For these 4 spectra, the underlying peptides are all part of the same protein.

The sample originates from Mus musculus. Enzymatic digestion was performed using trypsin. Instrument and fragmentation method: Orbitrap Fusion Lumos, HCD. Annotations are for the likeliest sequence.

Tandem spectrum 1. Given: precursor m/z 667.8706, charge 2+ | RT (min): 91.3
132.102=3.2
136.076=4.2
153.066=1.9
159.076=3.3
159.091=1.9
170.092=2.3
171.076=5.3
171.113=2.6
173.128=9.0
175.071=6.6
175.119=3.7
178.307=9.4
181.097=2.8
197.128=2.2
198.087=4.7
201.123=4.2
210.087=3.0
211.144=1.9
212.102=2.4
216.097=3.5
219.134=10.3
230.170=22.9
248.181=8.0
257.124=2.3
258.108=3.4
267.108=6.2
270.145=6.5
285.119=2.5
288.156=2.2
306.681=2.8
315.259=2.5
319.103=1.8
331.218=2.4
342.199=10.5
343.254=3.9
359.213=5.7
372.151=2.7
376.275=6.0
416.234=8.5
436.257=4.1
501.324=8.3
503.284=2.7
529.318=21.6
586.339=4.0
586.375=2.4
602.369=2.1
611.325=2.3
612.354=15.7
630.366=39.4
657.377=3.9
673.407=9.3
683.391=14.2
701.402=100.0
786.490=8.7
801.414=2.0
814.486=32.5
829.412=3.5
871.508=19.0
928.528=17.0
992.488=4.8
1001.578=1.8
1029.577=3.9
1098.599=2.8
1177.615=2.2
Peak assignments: y1 at 132.10; y2 at 219.13; b1 at 359.21; b2 at 416.23; b3 at 529.32; b4 at 630.37; b5 at 701.40; b6 at 814.49; b7 at 871.51; b8 at 928.53; b9 at 1029.58; y2-H2O at 201.12; y3-H2O at 288.16; b4-H2O at 612.35; b5-H2O at 683.39; b10-H2O at 1098.60; a1 at 331.22; a3 at 501.32; a4 at 602.37; a5 at 673.41; a6 at 786.49; a9 at 1001.58; GT internal at 159.08; GI internal at 171.11; SS internal at 175.07; GGT-H2O internal at 198.09; GGT internal at 216.10; intact tag at 230.17
Assignment: (tmt)-EGITAIGGTSSI - 0.99

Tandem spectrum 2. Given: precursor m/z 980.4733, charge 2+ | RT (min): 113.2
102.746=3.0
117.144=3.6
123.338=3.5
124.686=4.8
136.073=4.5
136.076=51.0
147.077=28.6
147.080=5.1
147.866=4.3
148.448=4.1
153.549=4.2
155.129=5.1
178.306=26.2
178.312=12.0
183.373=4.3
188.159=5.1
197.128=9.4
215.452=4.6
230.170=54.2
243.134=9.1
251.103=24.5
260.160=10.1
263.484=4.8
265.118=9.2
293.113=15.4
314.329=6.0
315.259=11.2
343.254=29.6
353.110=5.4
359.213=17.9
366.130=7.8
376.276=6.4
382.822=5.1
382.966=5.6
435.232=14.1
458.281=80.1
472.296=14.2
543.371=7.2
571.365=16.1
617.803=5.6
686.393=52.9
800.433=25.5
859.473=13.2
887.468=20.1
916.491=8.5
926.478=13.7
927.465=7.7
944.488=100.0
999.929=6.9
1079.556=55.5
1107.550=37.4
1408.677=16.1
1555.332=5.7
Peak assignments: y1 at 147.08; y2 at 260.16; b1 at 343.25; b2 at 458.28; b3 at 571.37; b4 at 686.39; b5 at 800.43; b6 at 887.47; b7 at 944.49; b8 at 1107.55; b11 at 1408.68; y2-NH3 at 243.13; b7-H2O at 926.48; b7-NH3 at 927.47; a1 at 315.26; a3 at 543.37; a6 at 859.47; a7 at 916.49; a8 at 1079.56; YE-CO internal at 265.12; YE internal at 293.11; SDY internal at 366.13; Y immonium at 136.08; intact tag at 230.17
Assignment: (tmt)-IDIDNSGYVSDYELQ - 0.99

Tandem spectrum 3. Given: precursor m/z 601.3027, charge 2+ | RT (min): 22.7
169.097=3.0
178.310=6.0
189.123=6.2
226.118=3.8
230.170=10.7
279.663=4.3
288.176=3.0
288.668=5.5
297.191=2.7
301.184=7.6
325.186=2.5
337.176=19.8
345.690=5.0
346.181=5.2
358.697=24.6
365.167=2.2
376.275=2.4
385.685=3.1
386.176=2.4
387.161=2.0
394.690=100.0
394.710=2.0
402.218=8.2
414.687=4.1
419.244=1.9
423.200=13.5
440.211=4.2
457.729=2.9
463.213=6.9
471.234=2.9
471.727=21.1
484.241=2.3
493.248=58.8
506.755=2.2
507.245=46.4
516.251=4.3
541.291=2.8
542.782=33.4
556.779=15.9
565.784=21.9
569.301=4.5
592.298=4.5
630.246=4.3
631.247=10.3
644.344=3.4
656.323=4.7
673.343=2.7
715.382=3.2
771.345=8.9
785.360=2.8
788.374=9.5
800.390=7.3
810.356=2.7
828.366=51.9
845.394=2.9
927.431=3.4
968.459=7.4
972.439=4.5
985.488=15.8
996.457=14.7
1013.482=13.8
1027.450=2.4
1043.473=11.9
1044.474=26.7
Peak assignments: y2 at 189.12; y8 at 800.39; b2 at 402.22; b4 at 673.34; b5 at 788.37; b5 2+ at 394.69; b6 at 845.39; b6 2+ at 423.20; b7 2+ at 471.73; b8 at 1013.48; b8 2+ at 507.25; b9 2+ at 556.78; b3-NH3 at 541.29; b4-NH3 at 656.32; b5-NH3 at 771.35; b5-H2O 2+ at 385.69; b5-NH3 2+ at 386.18; b6-NH3 at 828.37; b6-NH3 2+ at 414.69; b7-NH3 2+ at 463.21; b8-NH3 at 996.46; a8 at 985.49; parent-H2O 2+ at 592.30; PA internal at 169.10; GPA internal at 226.12; GPAV internal at 325.19; DRD internal at 387.16; intact tag at 230.17
Assignment: (tmt)-GDRDDGPAVA - 0.99

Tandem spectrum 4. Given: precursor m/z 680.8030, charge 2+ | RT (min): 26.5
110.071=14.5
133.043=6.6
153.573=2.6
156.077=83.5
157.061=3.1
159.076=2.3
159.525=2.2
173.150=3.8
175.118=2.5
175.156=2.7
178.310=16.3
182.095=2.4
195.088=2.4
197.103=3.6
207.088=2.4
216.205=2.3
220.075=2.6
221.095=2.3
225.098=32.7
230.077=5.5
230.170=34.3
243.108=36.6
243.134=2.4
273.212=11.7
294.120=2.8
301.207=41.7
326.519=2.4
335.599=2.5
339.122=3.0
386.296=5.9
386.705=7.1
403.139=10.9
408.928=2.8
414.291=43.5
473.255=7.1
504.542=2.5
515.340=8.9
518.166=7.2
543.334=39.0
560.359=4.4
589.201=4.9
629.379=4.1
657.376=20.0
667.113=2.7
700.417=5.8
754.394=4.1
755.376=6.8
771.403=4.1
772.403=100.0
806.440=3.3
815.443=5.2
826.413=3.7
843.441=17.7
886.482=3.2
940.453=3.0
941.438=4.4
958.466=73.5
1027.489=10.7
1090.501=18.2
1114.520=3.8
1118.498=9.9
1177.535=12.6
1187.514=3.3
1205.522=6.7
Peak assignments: y1 at 156.08; y2 at 243.11; y3 at 403.14; y4 at 518.17; y5 at 589.20; b1 at 301.21; b2 at 414.29; b3 at 543.33; b4 at 657.38; b5 at 772.40; b6 at 843.44; b7 at 958.47; b8 at 1118.50; b9 at 1205.52; y2-H2O at 225.10; b5-H2O at 754.39; b5-NH3 at 755.38; b6-NH3 at 826.41; b7-H2O at 940.45; b7-NH3 at 941.44; b9-H2O at 1187.51; a1 at 273.21; a2 at 386.30; a3 at 515.34; a4 at 629.38; a6 at 815.44; a8 at 1090.50; a9 at 1177.54; ND internal at 230.08; LE internal at 243.13; H immonium at 110.07; C(cam) immonium at 133.04; intact tag at 230.17
Assignment: (tmt)-ALENDADC(cam)SH - 0.99

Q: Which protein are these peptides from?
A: Plastin-1 (Pls1, Q3V0K9).

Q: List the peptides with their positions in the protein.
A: IDIDNSGYVSDYELQ (23-37), EGITAIGGTSSI (100-111), ALENDADCSH (135-144), GDRDDGPAVA (312-321).

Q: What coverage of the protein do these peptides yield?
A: In residues: 47 of 630, or 7%.